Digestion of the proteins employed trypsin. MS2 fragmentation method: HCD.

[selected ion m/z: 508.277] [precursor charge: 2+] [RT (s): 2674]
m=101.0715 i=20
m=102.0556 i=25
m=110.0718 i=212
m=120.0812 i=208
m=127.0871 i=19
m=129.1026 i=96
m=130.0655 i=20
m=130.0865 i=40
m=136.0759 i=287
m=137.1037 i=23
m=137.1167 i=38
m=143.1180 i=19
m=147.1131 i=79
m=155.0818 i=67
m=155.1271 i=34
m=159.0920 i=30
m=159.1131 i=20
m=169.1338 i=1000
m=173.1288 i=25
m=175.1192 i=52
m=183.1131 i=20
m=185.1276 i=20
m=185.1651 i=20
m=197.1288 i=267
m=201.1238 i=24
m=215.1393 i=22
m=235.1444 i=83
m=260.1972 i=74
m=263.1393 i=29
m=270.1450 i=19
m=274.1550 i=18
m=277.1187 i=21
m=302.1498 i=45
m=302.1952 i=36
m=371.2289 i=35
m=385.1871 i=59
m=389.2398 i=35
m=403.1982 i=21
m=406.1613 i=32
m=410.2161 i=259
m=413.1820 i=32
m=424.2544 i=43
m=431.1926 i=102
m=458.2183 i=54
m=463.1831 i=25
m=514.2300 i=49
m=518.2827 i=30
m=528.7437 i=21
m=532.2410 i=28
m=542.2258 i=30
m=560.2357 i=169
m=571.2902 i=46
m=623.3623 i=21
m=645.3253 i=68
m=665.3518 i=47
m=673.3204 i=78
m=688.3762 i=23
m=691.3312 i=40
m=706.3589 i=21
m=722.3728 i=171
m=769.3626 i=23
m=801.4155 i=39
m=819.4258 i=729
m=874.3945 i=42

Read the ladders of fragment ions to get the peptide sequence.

The precursor at m/z 508.277 with charge 2+ has a neutral mass of 1014.539 Da.

y ions in order from the C-terminus, measured from water plus a proton (19.018):
y1 147.1131: +128.0953 = K
y2 260.1972: +113.0841 = L/I
y3 389.2398: +129.0426 = E
y4 518.2827: +129.0429 = E
y5 665.3518: +147.0691 = F
y6 722.3728: +57.0210 = G
y7 819.4258: +97.0530 = P
Subtracting the last y ion from MH+: 196.12 = tentatively P + V, order unknown

Reading, N- to C-terminus: <196.12>PGFEELK (unresolved stretches are given as masses). L = Leu or Ile.

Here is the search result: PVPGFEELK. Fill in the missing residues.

Gap 196.12 -> PV (196.121)
Calculated mass 1014.539 Da; observed 1014.539 Da.

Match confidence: 99%
Interpreted peaks: 147.1131 y(1) | 260.1972 y(2) | 389.2398 y(3) | 518.2827 y(4) | 665.3518 y(5) | 722.3728 y(6) | 819.4258 y(7) | 410.2161 y(7)++ | 197.1288 b(2) | 129.1026 y(1)-H2O | 130.0865 y(1)-NH3 | 371.2289 y(3)-H2O | 801.4155 y(7)-H2O | 169.1338 a(2) | 127.0871 PG-CO internal | 155.0818 PG internal | 277.1187 FE internal | 302.1498 PGF internal | 406.1613 FEE internal | 431.1926 PGFE internal | 463.1831 GFEE internal | 560.2357 PGFEE internal | 673.3204 PGFEEL internal | 102.0556 immonium E | 120.0812 immonium F